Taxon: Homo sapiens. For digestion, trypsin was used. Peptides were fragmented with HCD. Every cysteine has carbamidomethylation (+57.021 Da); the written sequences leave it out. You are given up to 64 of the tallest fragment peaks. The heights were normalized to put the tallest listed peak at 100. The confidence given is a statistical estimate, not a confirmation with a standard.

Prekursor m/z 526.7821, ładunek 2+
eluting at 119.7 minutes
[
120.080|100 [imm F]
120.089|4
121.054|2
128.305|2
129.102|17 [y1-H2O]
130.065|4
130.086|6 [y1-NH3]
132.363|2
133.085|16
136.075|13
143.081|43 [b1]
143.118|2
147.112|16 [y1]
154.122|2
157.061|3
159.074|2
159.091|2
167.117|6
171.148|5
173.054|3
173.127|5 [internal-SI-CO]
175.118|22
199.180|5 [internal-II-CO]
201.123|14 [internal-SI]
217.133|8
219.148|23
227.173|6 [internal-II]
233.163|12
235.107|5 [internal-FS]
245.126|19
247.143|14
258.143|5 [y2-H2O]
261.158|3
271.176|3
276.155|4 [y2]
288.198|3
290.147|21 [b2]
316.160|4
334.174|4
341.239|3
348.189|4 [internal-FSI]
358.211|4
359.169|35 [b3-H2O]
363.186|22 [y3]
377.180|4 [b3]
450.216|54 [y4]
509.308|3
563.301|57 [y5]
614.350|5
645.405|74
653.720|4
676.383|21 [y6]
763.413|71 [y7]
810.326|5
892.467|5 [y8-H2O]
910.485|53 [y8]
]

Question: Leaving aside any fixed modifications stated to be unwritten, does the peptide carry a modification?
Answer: Affirmative: carbamylation on the N-terminus.

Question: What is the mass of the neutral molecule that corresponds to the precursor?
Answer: Multiplying (m/z − 1.00728) by 2 gives a neutral mass of 1051.550 Da.

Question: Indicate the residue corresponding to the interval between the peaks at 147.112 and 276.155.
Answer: The gap amounts to 129.043; the matching residue is glutamate (E) at residue mass 129.043.

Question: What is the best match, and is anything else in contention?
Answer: [+43.0058]-VFSIISSEK, 0.99